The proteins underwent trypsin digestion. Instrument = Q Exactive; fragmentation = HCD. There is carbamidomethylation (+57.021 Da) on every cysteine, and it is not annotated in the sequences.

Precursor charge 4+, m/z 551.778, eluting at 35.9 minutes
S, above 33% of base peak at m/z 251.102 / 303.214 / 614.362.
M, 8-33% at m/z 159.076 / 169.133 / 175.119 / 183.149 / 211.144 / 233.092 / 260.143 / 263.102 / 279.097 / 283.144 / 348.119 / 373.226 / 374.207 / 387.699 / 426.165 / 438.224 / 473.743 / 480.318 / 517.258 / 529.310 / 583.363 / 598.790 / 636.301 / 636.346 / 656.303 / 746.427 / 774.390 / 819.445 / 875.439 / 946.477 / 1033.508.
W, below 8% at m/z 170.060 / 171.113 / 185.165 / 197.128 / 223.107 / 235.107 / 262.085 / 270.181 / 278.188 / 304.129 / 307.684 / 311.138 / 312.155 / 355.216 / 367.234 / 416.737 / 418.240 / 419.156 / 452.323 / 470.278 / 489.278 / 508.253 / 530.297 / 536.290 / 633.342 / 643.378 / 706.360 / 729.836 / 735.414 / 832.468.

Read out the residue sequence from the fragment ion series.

Precursor m/z 551.778, charge 4+, neutral mass 2203.083 Da.

y ladder as read from the C-terminus, with water plus a proton (19.018) as the base:
y1 175.119: +156.101 = R
y2 303.214: +128.095 = K
y3 418.240: +115.026 = D
y5 614.362: +196.122 = a gap consistent with P + V
y6 774.390: +160.028 = C(+57.02)
y7 875.439: +101.049 = T
y8 946.477: +71.038 = A
y9 1033.508: +87.031 = S
Step from the final y ion to the whole peptide (MH+): 1170.58 = a stretch that the mass alone does not identify

b ladder, starting at 1.007 for a proton, read from the N-terminus:
b2 260.143: +259.136 = a gap consistent with K + M
b3 373.226: +113.083 = L/I
b4 470.278: +97.052 = P
b5 583.363: +113.085 = L/I
b6 746.427: +163.064 = Y

Between the cleavages of b 746.427 and y 1033.508, by the precursor mass: 425.16 = a stretch that the mass alone does not identify

These steps get as far as [259.136]LPLY[425.16]SATC[196.122]DKR, leaving the gaps open. I and L are not distinguished.

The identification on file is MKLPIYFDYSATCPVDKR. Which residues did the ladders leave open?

- MK: calculated 259.135, observed 259.136
- FDY: calculated 425.159, observed 425.16
- PV: calculated 196.121, observed 196.122
Peptide mass: 2203.081 Da (calculated).

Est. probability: 0.99
Assignments: 159.076 is SA internal | 169.133 is PV-CO internal | 175.119 is y1 | 183.149 is LP-CO internal | 197.128 is PV internal | 211.144 is LP internal | 223.107 is YS-CO internal | 233.092 is YS-H2O internal | 235.107 is FD-CO internal | 251.102 is YS internal | 260.143 is b2 | 262.085 is TC internal | 263.102 is FD internal | 279.097 is DY internal | 283.144 is YF-CO internal | 303.214 is y2 | 307.684 is y5^2+ | 311.138 is YF internal | 312.155 is PVD internal | 355.216 is b3-H2O | 373.226 is b3 | 374.207 is PIY internal | 387.699 is y6^2+ | 418.240 is y3 | 426.165 is YFD internal | 438.224 is y7^2+ | 452.323 is KLPI internal | 470.278 is b4 | 473.743 is y8^2+ | 508.253 is y9-H2O^2+ | 517.258 is y9^2+ | 583.363 is b5 | 598.790 is y10^2+ | 614.362 is y5 | 636.301 is PIYFD internal | 656.303 is y11^2+ | 729.836 is y12^2+ | 746.427 is b6 | 774.390 is y6 | 875.439 is y7 | 946.477 is y8 | 1033.508 is y9